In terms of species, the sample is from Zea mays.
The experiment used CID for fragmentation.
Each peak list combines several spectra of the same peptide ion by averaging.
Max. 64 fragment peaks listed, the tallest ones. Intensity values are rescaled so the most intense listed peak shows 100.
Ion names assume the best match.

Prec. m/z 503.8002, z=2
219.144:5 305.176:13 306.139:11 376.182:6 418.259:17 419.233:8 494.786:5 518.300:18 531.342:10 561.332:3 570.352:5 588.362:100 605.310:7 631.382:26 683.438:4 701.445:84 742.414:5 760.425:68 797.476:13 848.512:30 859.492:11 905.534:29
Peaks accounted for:
| m/z | ion |
|---|---|
| 305.18 | y3 |
| 418.26 | y4 |
| 531.34 | y5 |
| 588.36 | y6 |
| 701.45 | y7 |
| 848.51 | y8 |
| 905.53 | y9 |
| 306.14 | b3 |
| 570.35 | y6-18 |
| 683.44 | y7-18 |
| 494.79 | prec-18(2+) |
Best hit: TGFLGLIGTK (near certain)
Calculated monoisotopic mass: 1005.5859 Da
Bond coverage: 7 of 9
Order taken from the database: G8-K10